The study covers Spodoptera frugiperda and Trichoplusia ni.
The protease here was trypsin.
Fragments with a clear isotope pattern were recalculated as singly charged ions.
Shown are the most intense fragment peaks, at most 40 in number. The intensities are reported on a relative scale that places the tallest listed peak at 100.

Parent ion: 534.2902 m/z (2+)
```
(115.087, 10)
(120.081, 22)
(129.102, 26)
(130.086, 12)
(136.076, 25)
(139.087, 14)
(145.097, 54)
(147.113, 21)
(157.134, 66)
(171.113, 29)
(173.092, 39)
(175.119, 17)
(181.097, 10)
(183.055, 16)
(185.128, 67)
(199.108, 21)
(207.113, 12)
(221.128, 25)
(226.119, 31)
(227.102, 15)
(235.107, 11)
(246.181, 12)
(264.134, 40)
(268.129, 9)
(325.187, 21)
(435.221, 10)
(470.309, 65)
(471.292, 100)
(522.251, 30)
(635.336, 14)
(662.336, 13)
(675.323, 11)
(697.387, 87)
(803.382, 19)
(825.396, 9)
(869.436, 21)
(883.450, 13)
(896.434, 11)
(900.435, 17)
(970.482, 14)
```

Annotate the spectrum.
147.113: y1
246.181: y2
471.292: y4
697.387: y6
883.450: y8
185.128: b2
129.102: y1-H2O
130.086: y1-NH3
157.134: a2
325.187: internal PQV

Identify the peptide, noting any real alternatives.
- LAADPEPQVK [near certain, 99%]

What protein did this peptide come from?
Protein VAC14 homolog (LOC126910848, A0A9R0DP12, Spodoptera frugiperda), residues 141 to 150 (shared; other genes: 2).

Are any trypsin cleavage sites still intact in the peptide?
Count: 0.

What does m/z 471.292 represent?
The signal at m/z 471.292 corresponds to y4, namely the last 4 residues (PQVK), charge 1+.

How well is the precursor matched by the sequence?
The deviation from the calculated m/z of 534.2902 is 0.0 ppm.